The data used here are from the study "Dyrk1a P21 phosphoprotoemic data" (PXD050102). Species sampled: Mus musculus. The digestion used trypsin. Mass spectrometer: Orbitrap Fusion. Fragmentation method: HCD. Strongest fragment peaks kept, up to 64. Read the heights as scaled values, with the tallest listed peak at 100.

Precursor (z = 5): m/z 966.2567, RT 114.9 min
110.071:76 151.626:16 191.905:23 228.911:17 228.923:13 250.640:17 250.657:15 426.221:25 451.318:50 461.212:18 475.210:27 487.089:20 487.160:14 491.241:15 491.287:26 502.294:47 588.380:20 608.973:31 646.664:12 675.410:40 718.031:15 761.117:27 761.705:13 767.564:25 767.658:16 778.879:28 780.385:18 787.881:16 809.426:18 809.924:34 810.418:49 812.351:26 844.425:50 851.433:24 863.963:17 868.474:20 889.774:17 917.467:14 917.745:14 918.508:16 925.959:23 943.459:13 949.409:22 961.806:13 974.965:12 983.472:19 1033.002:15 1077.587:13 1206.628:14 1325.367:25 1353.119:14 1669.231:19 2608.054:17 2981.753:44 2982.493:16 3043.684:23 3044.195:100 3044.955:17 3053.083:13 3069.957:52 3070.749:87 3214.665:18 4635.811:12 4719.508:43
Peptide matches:
  [TMTpro]-QS[Phospho]PDHPTLGASVLHITENGPTEVDYS[Phospho]PSDIQDSSLSHK[TMTpro] [65%]
  [TMTpro]-QS[Phospho]PDHPTLGASVLHIT[Phospho]ENGPTEVDYSPSDIQDSSLSHK[TMTpro] [10%]
  [TMTpro]-QS[Phospho]PDHPTLGASVLHITENGPT[Phospho]EVDYSPSDIQDSSLSHK[TMTpro] [10%]
  [TMTpro]-QS[Phospho]PDHPTLGASVLHITENGPTEVDY[Phospho]SPSDIQDSSLSHK[TMTpro] [5%]
  another sequence or form [10%]
Organism: Mus musculus; Neutral mass: 4826.247 Da
Fragment ions, taking the likeliest candidate: Imm-H 110.071, b13 2+ 844.425, y1 451.318, y12 2+ 2nd isotope 810.418, b2-H3PO4 502.294, y3 675.410, y12 2+ isotope 809.924, b14 3+ 608.973, b12-H2O 2+ 778.879, b5 2+ 475.210, b4 812.351, b5-H3PO4 2+ 426.221, b5-H3PO4 851.433, b5 949.409, y2 588.380, b19 3+ 780.385, y12 2+ 809.426, b14-H3PO4 2+ 863.963, b12 2+ 787.881, y7 1077.587, b15 3+ 646.664